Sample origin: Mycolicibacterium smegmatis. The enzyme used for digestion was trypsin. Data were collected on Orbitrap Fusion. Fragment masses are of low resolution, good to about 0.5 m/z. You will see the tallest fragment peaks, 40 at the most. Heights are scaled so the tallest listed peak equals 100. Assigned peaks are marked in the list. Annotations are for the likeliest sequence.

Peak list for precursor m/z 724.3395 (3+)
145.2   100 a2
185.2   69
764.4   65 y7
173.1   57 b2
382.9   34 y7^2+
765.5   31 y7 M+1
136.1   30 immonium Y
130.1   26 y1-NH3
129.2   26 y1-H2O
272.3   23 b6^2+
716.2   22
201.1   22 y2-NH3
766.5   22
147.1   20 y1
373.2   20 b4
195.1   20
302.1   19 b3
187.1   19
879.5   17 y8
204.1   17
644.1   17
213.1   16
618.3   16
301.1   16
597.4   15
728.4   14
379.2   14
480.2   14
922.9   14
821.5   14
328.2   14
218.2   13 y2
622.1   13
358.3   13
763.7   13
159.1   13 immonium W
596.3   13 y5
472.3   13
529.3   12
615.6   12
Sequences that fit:
* TAEAIGHPEWAEDPAYNTAK (90%)
Mods: none | Backbone bonds with an ion: 9 of 19